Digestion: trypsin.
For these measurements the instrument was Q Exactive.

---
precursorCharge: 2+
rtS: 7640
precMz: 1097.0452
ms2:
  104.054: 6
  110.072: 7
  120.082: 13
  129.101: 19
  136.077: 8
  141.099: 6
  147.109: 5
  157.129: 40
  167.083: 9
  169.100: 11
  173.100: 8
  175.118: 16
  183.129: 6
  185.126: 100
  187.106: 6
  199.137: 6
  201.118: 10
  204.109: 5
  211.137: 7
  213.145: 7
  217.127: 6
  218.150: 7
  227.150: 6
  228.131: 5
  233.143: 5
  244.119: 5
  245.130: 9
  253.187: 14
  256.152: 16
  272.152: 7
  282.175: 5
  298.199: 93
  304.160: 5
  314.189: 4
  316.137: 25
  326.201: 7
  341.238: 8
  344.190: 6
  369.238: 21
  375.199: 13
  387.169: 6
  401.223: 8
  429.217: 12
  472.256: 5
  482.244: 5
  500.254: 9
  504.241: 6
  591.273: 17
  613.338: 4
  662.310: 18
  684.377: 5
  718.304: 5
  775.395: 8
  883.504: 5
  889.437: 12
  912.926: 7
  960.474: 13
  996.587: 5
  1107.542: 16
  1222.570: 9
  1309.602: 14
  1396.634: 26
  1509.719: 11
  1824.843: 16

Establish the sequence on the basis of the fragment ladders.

The precursor ion (m/z 1097.0452, charge 2+) has a neutral mass of 2192.076 Da.

y series, reading in from the C-terminus, initial value water plus a proton (19.018):
y1 175.118: +156.100 = R
y2 304.160: +129.042 = E
y3 375.199: +71.039 = A
y4 504.241: +129.042 = E
y5 591.273: +87.032 = S
y6 662.310: +71.037 = A
y7 775.395: +113.085 = L/I
y8 889.437: +114.042 = N
y9 960.474: +71.037 = A
y10 1107.542: +147.068 = F
y11 1222.570: +115.028 = D
y12 1309.602: +87.032 = S
y13 1396.634: +87.032 = S
y14 1509.719: +113.085 = L/I
y? 1824.843: +315.124 = a gap that could be E + W
From the end of the y ladder to the whole peptide (MH+): 368.24 = an unassigned stretch

b series read N-terminus first; origin at a proton (1.007):
b2 185.126: +184.119 = a gap that could be A + L/I
b? 684.377: +499.251 = an unassigned stretch

Given the precursor mass, the b ion at 185.126 and the y ion at 1824.843 break bonds that are 184.12 apart: a gap that could be A + L/I

From these steps alone: (184.119 Da)(184.12 Da)(315.124 Da)LSSDFANLASEAER. L stands for leucine or isoleucine, which have the same mass.

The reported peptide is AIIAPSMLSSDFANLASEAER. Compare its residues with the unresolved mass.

Gap 184.119 -> AI (184.121)
Gap 184.12 -> IA (184.121)
Gap 315.124 -> PSM (315.125)
Whole peptide: calculated 2192.078 Da, measured 2192.076.

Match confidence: 0.99
Peak identities: 104.05 [Imm-M], 120.08 [Imm-F], 175.12 [y1], 185.13 [b2], 245.13 [int ML], 304.16 [y2], 375.20 [y3], 387.17 [int APSM], 429.22 [int PSML], 504.24 [y4], 591.27 [y5], 662.31 [y6], 684.38 [b7], 775.40 [y7], 889.44 [y8], 912.93 [y17 2+], 960.47 [y9], 1107.54 [y10], 1222.57 [y11], 1309.60 [y12], 1396.63 [y13], 1509.72 [y14], 1824.84 [y17]